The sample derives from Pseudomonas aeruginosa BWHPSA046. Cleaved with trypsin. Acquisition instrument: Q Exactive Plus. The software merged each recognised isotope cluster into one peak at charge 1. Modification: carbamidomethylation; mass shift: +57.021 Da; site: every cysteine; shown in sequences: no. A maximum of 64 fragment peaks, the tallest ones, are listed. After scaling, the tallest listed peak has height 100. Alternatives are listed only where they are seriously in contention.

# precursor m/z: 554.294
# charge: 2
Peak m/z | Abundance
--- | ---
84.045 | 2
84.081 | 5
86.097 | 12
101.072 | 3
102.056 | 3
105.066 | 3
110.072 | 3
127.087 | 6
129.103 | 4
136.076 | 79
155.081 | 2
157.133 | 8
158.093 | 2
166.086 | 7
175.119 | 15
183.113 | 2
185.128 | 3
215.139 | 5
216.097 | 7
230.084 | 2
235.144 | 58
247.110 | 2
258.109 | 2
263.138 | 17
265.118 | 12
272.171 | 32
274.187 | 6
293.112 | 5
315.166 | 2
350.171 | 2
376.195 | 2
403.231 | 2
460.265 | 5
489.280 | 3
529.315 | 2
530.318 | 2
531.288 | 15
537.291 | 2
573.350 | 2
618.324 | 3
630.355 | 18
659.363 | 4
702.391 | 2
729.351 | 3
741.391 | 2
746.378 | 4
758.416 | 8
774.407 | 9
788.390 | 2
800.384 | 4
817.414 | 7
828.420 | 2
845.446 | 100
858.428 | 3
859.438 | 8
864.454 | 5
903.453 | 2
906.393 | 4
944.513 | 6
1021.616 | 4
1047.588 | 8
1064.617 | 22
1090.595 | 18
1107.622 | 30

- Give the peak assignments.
  y1 +R (175.119) | y2 +V (274.187) | y3 +E (403.231) | y4 +Q (531.288) | y5 +V (630.355) | y6 +Q (758.416) | y7 +S (845.446) | y8 +V (944.513) | b2 +YV (263.138) | b3 +S (350.171) | y1-NH3 (158.093) | y6-NH3 (741.391) | y7-NH3 (828.420) | a2 (235.144) | internal SQ (216.097) | internal QE (258.109) | internal VSQ (315.166) | immonium E-H2O (84.045) | immonium Q (101.072) | immonium E (102.056) | immonium Y (136.076)

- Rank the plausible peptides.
  #1 YVSQVQEVR [99%]